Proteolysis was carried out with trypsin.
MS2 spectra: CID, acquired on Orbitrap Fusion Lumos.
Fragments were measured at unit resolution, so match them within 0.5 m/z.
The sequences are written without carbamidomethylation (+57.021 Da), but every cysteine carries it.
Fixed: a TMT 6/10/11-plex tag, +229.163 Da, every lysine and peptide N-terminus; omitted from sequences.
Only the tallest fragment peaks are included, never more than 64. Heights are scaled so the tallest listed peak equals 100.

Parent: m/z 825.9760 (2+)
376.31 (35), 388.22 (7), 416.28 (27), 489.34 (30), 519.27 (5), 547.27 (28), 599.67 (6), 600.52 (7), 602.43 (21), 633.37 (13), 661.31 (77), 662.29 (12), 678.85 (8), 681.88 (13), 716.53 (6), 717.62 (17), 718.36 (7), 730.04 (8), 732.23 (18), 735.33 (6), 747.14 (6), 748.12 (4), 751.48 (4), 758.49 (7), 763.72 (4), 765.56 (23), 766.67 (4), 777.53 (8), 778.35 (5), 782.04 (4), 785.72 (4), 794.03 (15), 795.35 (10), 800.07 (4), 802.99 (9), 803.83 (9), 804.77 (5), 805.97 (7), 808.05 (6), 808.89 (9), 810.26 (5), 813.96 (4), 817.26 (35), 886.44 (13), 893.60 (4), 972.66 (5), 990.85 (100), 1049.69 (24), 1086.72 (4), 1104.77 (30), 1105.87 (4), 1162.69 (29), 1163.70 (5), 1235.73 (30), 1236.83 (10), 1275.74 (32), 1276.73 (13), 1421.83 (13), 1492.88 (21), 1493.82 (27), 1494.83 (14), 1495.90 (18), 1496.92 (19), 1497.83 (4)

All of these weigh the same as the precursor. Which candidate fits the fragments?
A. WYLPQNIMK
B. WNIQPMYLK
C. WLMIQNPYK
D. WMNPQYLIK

Answer: D (WMNPQYLIK).

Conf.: secure
Labelled peaks:
376.31 → y_1
388.22 → a_1
416.28 → b_1
489.34 → y_2
519.27 → a_2
547.27 → b_2
602.43 → y_3
633.37 → a_3
661.31 → b_3
662.29 → b_3 isotope
758.49 → b_4
765.56 → y_4
766.67 → y_4 isotope
817.26 → precursor-H2O++
886.44 → b_5
893.60 → y_5
972.66 → y_6-H2O
990.85 → y_6
1049.69 → b_6
1086.72 → y_7-H2O
1104.77 → y_7
1105.87 → y_7 isotope
1162.69 → b_7
1163.70 → b_7 isotope
1235.73 → y_8
1236.83 → y_8 isotope
1275.74 → b_8
1276.73 → b_8 isotope